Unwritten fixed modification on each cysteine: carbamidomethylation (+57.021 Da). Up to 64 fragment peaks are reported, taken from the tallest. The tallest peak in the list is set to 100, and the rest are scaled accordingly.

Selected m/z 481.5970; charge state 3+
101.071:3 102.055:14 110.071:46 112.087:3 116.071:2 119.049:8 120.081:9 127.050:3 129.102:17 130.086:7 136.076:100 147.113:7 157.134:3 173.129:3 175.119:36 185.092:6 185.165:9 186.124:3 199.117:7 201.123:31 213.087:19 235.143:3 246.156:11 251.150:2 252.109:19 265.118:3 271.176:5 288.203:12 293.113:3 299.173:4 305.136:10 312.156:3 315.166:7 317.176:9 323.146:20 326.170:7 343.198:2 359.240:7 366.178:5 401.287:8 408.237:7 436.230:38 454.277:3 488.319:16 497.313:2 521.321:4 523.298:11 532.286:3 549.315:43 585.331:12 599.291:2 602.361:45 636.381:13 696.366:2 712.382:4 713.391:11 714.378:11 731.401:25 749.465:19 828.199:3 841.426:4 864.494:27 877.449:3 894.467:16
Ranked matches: {"HNAILYENSLIR": "99%"}
Monoisotopic mass: 1441.7678 Da
Error: +1.0 ppm
Matched intensity: 71%
Protein match: AP-2 complex subunit alpha (A0A3Q0KHN0)
Position in protein: 718-729
Protein's organism: Schistosoma mansoni
Marked peaks:
| m/z | ion |
|---|---|
| 102.055 | imm E |
| 110.071 | imm H |
| 112.087 | imm R-NH3 |
| 136.076 | imm Y |
| 173.129 | internal SL-CO |
| 175.119 | y1 |
| 201.123 | internal SL |
| 252.109 | b2 |
| 265.118 | internal YE-CO |
| 271.176 | y2-NH3 |
| 288.203 | y2 |
| 293.113 | internal YE |
| 299.173 | internal NAI |
| 305.136 | b3-H2O |
| 315.166 | internal NSL |
| 323.146 | b3 |
| 401.287 | y3 |
| 408.237 | a4 |
| 436.230 | b4 |
| 488.319 | y4 |
| 521.321 | a5 |
| 532.286 | b5-NH3 |
| 549.315 | b5 |
| 585.331 | y5-NH3 |
| 602.361 | y5 |
| 712.382 | b6 |
| 713.391 | y6-H2O |
| 714.378 | y6-NH3 |
| 731.401 | y6 |
| 841.426 | b7 |
| 877.449 | y7-NH3 |
| 894.467 | y7 |

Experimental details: The material is from Schistosoma mansoni. Conditions of this sample: material: esophageal fragment; time: adult, 45 days after mouse infection. Proteins were proteolysed with trypsin.